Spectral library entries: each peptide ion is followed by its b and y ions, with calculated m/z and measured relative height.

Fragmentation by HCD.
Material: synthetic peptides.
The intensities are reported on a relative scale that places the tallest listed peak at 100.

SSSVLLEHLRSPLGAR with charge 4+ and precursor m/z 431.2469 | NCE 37
175.071	17	b2
175.119	21	y1
303.178	7	y3
336.202	6	y9^3
378.727	5	y7^2
416.262	3	y4
416.911	1	y11^3
435.269	15	y8^2
454.605	4	y12^3
503.799	47	y9^2
513.314	10	y5
568.320	48	y10^2
600.346	17	y6
624.862	91	y11^2
681.404	100	y12^2
730.938	8	y13^2
774.454	2	y14^2

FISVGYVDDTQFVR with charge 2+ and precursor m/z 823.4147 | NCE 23
175.119	14	y1
261.160	54	b2
274.187	6	y2
348.192	39	b3
421.256	9	y3
447.260	8	b4
490.246	2	y8^2
504.282	10	b5
549.314	6	y4
571.777	2	y9^2
600.288	10	y10^2
649.822	16	y11^2
650.362	13	y5
667.345	10	b6
693.338	52	y12^2
749.880	5	y13^2
765.389	11	y6
766.413	9	b7
880.416	56	y7
881.440	12	b8
979.484	57	y8
996.467	1	b9
1097.515	1	b10
1142.548	31	y9
1199.569	100	y10
1225.573	1	b11
1298.638	18	y11
1372.642	1	b12
1385.670	50	y12
1471.710	2	b13

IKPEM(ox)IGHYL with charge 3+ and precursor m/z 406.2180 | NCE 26
132.102	29	y1
242.186	10	b2
295.165	31	y2
301.668	2	y5^2
339.239	2	b3
432.224	8	y3
461.744	7	b8^2
468.282	2	b4
488.234	38	y8^2
489.246	30	y4
543.276	8	b9^2
552.281	100	y9^2
602.330	21	y5
615.317	7	b5
749.365	5	y6
878.408	4	y7
975.460	8	y8

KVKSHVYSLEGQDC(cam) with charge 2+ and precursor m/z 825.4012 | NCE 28
179.048	77	y1
294.075	100	y2
356.266	12	b3
422.134	11	y3
479.155	34	y4
580.357	23	b5
586.327	22	b10^2
608.198	22	y5
614.838	16	b11^2
678.867	56	b12^2
679.425	51	b6
721.282	14	y6
736.381	85	b13^2
761.354	18	y13^2
842.488	37	b7
929.520	21	b8
971.378	18	y8
1042.604	27	b9
1171.647	66	b10
1228.668	20	b11
1294.537	15	y11
1356.727	18	b12

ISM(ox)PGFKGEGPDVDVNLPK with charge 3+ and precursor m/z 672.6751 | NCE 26
147.113	1	y1
201.123	4	b2
244.166	10	y2
348.159	4	b3
357.250	1	y3
392.732	1	y7^2
471.293	1	y4
498.772	4	y9^2
527.282	2	y10^2
570.361	3	y5
616.784	1	b12^2
620.314	1	y12^2
649.301	1	b6
684.362	3	y13^2
685.388	6	y6
723.832	1	b14^2
757.896	2	y14^2
777.396	1	b7
784.456	4	y7
786.407	4	y15^2
830.388	1	b16^2
834.933	100	y16^2
899.483	2	y8
908.451	8	y17^2
951.967	11	y18^2
963.460	2	b9
996.536	2	y9
1020.482	1	b10
1053.557	3	y10
1182.600	1	y11
1239.622	3	y12

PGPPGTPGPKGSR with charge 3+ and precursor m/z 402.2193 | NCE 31
155.081	44	b2
175.119	3	y1
252.134	5	b3
262.151	1	y2
272.664	6	y5^2
301.174	4	y6^2
319.172	8	y3
349.187	2	b4
349.701	39	y7^2
400.225	7	y8^2
406.208	2	b5
428.735	11	y9^2
447.267	2	y4
477.262	100	y10^2
507.256	3	b6
525.788	39	y11^2
544.320	7	y5
554.299	25	y12^2
601.342	8	y6
698.394	46	y7
799.442	3	y8
856.464	10	y9
953.516	33	y10

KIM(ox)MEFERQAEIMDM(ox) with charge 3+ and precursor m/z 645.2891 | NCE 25
166.053	100	y1
242.186	10	b2
281.080	41	y2
412.121	11	y3
640.810	12	b10^2
705.331	49	b11^2
761.873	68	b12^2
827.393	37	b13^2
884.907	43	b14^2

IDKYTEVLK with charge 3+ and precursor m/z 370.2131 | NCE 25
147.113	16	y1
180.136	1	y3^2
229.118	3	b2
260.197	10	y2
295.181	1	y5^2
359.265	9	y3
375.687	1	b6^2
440.761	19	y7^2
488.308	7	y4
498.274	100	y8^2
520.277	1	b4
589.356	16	y5
621.324	2	b5
750.367	3	b6
752.419	45	y6
849.435	4	b7

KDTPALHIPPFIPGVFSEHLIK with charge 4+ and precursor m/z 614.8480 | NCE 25
147.113	6	y1
255.674	1	y4^2
260.197	4	y2
373.281	1	y3
382.208	38	b7^2
437.245	14	y7^2
438.751	35	b8^2
486.779	2	y8^2
487.277	9	b9^2
495.282	1	y13^3
495.614	2	b14^3
510.340	3	y4
527.633	70	y14^3
535.803	4	b10^2
563.816	83	y10^2
565.327	2	y15^3
609.338	65	b11^2
620.358	1	y11^2
626.351	7	b6
639.382	3	y5
665.880	72	b12^2
672.387	1	y18^3
695.370	3	b19^3
704.738	2	y19^3
726.414	13	y6
733.065	2	b20^3
738.421	4	y20^3
742.419	7	y13^2
742.917	24	b14^2
763.410	11	b7
770.760	2	b21^3
776.763	4	y21^3
790.945	100	y14^2
792.451	13	b15^2
847.487	3	y15^2
865.985	1	b16^2
873.483	24	y7
876.494	35	b8
972.551	2	y8
972.559	2	y17^2
973.547	2	b9
1029.573	8	y9
1126.625	26	y10
1217.668	2	b11

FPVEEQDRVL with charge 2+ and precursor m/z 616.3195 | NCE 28
132.102	2	y1
231.170	1	y2
245.128	20	b2
344.197	8	b3
387.271	6	y3
473.239	6	b4
494.259	3	y8^2
501.238	8	b8^2
502.298	5	y4
542.785	100	y9^2
550.772	11	b9^2
602.282	3	b5
630.357	11	y5
730.341	1	b6
759.400	24	y6
845.368	2	b7
888.442	60	y7
987.511	55	y8
1001.469	1	b8
1084.563	14	y9
1100.537	1	b9

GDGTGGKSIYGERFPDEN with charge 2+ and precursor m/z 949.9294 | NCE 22
262.103	1	y2
331.125	1	b4
388.146	1	b5
445.168	3	b6
474.183	14	y4
573.263	13	b7
621.251	6	y5
660.295	6	b8
713.341	2	b14^2
756.360	6	y13^2
761.868	2	b15^2
773.379	12	b9
777.353	8	y6
784.871	9	y14^2
819.381	52	b16^2
835.394	4	y15^2
863.905	100	y16^2
883.903	37	b17^2
906.395	2	y7
921.419	2	y17^2
936.442	11	b10
963.417	15	y8
993.464	1	b11
1122.506	4	b12
1126.480	15	y9
1239.564	4	y10
1278.607	3	b13
1326.596	14	y11
1425.676	5	b14
1454.691	1	y12
1568.734	1	y14

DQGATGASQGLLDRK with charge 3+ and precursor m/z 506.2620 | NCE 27
147.113	2	y1
152.111	1	y2^2
244.093	21	b2
301.114	6	b3
303.214	3	y2
351.219	1	y6^2
372.151	2	b4
458.764	4	y8^2
494.283	3	y9^2
522.793	18	y10^2
531.325	3	y4
573.317	31	y11^2
608.836	10	y12^2
637.347	100	y13^2
644.409	1	y5
701.430	4	y6
829.489	2	y7
916.521	2	y8

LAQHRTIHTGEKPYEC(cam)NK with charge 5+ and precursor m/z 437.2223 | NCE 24
147.113	26	y1
185.128	44	b2
319.851	56	b8^3
353.533	25	b9^3
354.201	37	b6^2
405.676	88	y6^2
409.189	41	y10^3
415.555	19	b11^3
454.875	38	y11^3
469.724	21	y7^2
479.272	67	b8^2
550.229	22	y4
562.756	77	y9^2
578.286	31	y14^3
613.280	100	y10^2
623.972	90	y15^3
681.809	26	y11^2
713.292	32	y5
810.345	47	y6
820.479	24	b7